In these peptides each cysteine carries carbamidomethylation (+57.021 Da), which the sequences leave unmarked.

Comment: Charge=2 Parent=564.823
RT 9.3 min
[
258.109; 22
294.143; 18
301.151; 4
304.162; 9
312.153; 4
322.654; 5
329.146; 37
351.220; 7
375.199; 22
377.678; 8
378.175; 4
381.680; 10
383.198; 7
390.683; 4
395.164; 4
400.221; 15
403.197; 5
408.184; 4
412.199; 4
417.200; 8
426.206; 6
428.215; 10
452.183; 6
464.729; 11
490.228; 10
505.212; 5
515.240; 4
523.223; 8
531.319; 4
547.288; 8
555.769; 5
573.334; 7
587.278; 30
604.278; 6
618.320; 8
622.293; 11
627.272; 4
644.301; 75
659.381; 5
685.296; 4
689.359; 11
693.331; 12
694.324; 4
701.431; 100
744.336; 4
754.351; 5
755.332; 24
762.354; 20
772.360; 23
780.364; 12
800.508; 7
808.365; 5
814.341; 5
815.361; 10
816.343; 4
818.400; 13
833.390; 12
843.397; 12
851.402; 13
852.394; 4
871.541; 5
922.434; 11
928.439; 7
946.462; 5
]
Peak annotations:
y6	701.43
y6^2	351.22
y7 +V	800.51
y8 +A	871.54
b3 +AGE	258.11
b4 +A	329.15
b5 +V	428.22
a4	301.15
a5	400.22
Best candidate: AGEAVPVTTRK (fairly high, 90%)
Modifications: none; Calculated monoisotopic mass: 1127.6299 Da; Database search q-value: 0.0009; Observed mass: 1127.631 Da
Likely co-fragmented peptide: EQHGAVASAAQGPDAER, charge 3, m/z 565.27; its peaks: y2 304.16, y3 375.20, y4 490.23, b5 523.22, y5 587.28, b6 622.29, y6 644.30, b7 693.33, y7 772.36, b8 780.36, y8 843.40, b9 851.40, b10 922.43

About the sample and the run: The sample was sourced from Myxococcus xanthus. Recorded for this sample: material: cells; treatment: biotin 100 µM and cephalexin 35 µg/ml; time: 4 h; medium: 1% CTT liquid medium; extract: streptavidin enrichment of biotinylated proteins, on-bead tryptic digest. The enzyme used for digestion was trypsin. Mass spectrometer: Orbitrap Exploris 480. Fragmentation method: HCD.